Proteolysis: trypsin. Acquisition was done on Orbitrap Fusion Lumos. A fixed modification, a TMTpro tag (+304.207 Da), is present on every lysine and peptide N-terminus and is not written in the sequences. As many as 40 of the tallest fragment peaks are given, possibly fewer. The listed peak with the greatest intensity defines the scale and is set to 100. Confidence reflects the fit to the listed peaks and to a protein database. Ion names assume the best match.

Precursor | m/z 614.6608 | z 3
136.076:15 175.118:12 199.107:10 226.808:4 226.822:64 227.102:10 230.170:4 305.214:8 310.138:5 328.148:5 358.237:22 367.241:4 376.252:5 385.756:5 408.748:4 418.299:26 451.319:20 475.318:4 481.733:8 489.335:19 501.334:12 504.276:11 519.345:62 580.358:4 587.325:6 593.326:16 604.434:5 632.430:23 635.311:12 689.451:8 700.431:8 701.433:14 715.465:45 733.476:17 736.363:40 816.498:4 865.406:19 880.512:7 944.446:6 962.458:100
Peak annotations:
175.12  y1 +R
504.28  y4 +SIE
635.31  y5 +M
736.36  y6 +T
865.41  y7 +E
962.46  y8 +P
481.73  y8++
418.30  b1 +L
519.35  b2 +T
632.43  b3 +L
733.48  b4 +T
880.51  b5 +M(ox)
944.45  y8-H2O
501.33  b2-H2O
715.47  b4-H2O
604.43  a3
593.33  p-CH4SO+++
199.11  int(PE-CO)
227.10  int(PE)
310.14  int(PET-H2O)
328.15  int(PET)
305.21  whole tag
Proposed sequence: LTLTM(ox)PETMSIER - secure, 99%
Modified residues: oxidation on M5
Molecular formula: C72[13C]7H137N17[15N]2O26S2
Monoisotopic mass: 1840.9599 Da
Precursor mass error: +0.4 ppm
Explained intensity: 68%
Bonds covered: 10 of 12
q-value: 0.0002